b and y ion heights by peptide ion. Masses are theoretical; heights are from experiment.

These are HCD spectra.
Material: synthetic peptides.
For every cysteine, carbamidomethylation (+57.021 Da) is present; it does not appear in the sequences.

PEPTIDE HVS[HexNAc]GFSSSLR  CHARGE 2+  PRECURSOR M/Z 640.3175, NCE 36
175.12 22 y1
237.13 74 b2
462.27 5 y4
584.27 19 b4
753.39 6 y7
1043.50 100 y8
1142.57 27 y9

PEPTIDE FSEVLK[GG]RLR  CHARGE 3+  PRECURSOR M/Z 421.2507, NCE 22
235.11 9 b2
364.15 1 b3
400.27 5 y5++
449.80 12 y6++
514.32 66 y7++
557.84 100 y8++

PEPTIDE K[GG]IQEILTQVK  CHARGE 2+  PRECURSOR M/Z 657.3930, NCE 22
147.11 13 y1
246.18 10 y2
356.23 55 b2
374.24 9 y3
475.29 26 y4
484.29 20 b3
534.81 2 b8++
584.34 3 b9++
588.37 31 y5
613.33 12 b4
701.46 18 y6
726.41 23 b5
830.50 30 y7
839.50 21 b6
940.55 9 b7
958.56 100 y8
1068.60 11 b8
1071.64 6 y9
1167.67 15 b9

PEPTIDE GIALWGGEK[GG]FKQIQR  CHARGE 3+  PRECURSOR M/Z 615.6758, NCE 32
171.11 29 b2
175.12 8 y1
242.15 46 b3
303.18 6 y2
355.23 4 b4
416.26 7 y3
531.31 7 y7++
541.31 3 b5
544.32 14 y4
595.84 7 y8++
624.35 23 y9++
652.86 95 y10++
672.42 10 y5
745.90 100 y11++
802.44 22 y12++
819.48 14 y6
837.96 27 y13++
1061.62 4 y7
1190.66 1 y8
1247.69 3 y9
1304.71 7 y10

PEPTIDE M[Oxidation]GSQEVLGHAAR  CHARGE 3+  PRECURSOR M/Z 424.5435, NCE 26
175.12 6 y1
205.06 25 b2
227.63 35 y4++
246.16 8 y2
256.14 42 y5++
292.10 5 b3
312.68 69 y6++
317.19 34 y3
362.22 33 y7++
420.15 4 b4
426.74 29 y8++
454.25 24 y4
490.77 12 y9++
511.27 100 y5
534.28 26 y10++
549.20 15 b5
562.79 38 y11++
624.36 54 y6
648.27 9 b6
723.43 13 y7
852.47 9 y8

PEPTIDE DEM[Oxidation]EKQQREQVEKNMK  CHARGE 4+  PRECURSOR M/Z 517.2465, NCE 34
147.11 54 y1
245.08 45 b2
260.65 4 y4++
278.15 14 y2
374.70 3 y6++
392.11 10 b3
392.20 24 y3
440.19 3 b10+++
473.25 13 y11+++
503.26 4 y8++
515.94 24 y12+++
520.29 26 y4
558.96 24 y13+++
581.31 23 y9++
595.76 7 b9++
596.94 16 b14+++
607.97 100 y14+++
645.34 35 y10++
649.33 32 y5
650.98 11 y15+++
659.79 20 b10++
709.36 28 y11++
748.40 8 y6
773.41 17 y12++

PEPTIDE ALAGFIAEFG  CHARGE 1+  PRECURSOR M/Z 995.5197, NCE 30
185.13 20 b2
223.11 13 y2
256.17 11 b3
313.19 24 b4
460.26 100 b5
573.34 20 b6
644.38 11 b7
773.42 6 b8

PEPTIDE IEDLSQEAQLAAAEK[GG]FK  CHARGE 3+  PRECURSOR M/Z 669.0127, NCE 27
147.11 5 y1
243.13 36 b2
294.18 10 y2
358.16 30 b3
368.70 3 y5++
404.22 5 y6++
439.74 7 y7++
471.24 10 b4
496.28 5 y8++
536.32 16 y3
558.28 5 b5
560.31 2 y9++
595.83 1 y10++
660.35 2 y11++
665.36 27 y4
686.34 9 b6
724.38 4 y12++
736.40 59 y5
767.90 18 y13++
807.44 96 y6
815.38 22 b7
824.44 6 y14++
878.47 100 y7
881.95 22 y15++
886.42 16 b8
946.47 13 y16++
991.56 39 y8
1014.47 39 b9
1119.62 15 y9
1127.56 5 b10
1190.65 13 y10
1319.70 6 y11

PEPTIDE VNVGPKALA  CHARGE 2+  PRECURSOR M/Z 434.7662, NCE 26
203.14 6 y2
214.12 100 b2
313.19 10 b3
328.21 2 y7++
333.70 4 b7++
370.21 4 b4
402.27 4 y4
499.32 28 y5
556.35 75 y6
595.36 2 b6
655.41 63 y7
666.39 27 b7
769.46 30 y8
779.48 13 b8

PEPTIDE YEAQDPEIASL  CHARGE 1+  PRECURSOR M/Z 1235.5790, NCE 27
219.13 5 y2
293.11 14 b2
364.15 9 b3
403.26 8 y4
492.21 14 b4
607.24 55 b5
629.35 100 y6
744.38 7 y7
833.33 35 b7
943.47 6 y9
946.42 76 b8
1017.45 45 b9
1104.48 12 b10

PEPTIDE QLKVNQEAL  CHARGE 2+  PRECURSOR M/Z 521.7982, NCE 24
132.10 49 y1
203.14 63 y2
242.15 12 b2
332.18 6 y3
356.21 6 b6++
420.73 73 b7++
456.25 100 b8++
460.24 3 y4
469.31 7 b4
574.28 5 y5
583.36 4 b5
711.41 12 b6
801.45 23 y7
840.46 42 b7
911.49 23 b8